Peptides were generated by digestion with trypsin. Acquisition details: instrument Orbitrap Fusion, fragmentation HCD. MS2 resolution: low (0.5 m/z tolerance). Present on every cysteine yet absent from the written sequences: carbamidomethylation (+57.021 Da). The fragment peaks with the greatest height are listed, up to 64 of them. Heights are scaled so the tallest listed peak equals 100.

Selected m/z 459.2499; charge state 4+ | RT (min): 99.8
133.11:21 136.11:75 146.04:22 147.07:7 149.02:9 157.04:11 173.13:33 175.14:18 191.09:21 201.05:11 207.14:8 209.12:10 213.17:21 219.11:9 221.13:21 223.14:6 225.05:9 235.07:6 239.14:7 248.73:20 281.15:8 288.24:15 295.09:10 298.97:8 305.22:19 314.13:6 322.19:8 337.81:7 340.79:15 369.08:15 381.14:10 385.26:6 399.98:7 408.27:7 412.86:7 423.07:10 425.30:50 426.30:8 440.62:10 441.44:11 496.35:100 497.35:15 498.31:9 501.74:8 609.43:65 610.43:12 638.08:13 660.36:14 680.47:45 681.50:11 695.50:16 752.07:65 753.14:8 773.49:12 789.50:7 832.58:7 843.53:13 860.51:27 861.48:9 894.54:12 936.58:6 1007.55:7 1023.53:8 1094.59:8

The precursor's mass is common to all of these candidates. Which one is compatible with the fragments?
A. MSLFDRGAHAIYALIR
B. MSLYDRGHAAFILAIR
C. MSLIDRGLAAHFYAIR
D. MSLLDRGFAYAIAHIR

Answer: D, MSLLDRGFAYAIAHIR. b and y ions matched in the spectrum: 8 for A, 9 for B, 9 for C and 17 for D.

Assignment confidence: very strong, 99%
Identified fragments: 496.35 y4; 136.11 Imm-Y; 752.07 y13++; 609.43 y5; 425.30 y3; 680.47 y6; 191.09 a2; 213.17 y3++; 248.73 y4++; 305.22 y5++; 175.14 y1; 695.50 y12++; 288.24 y2; 497.35 y4 13C; 340.79 y6++; 638.08 y11++; 843.53 y7; 773.49 b7; 610.43 y5 13C; 681.50 y6 13C; 201.05 b2-H2O; 219.11 b2; 426.30 y3 13C; 501.74 y13+++; 408.27 y3-NH3; 223.14 b4++; 314.13 b3-H2O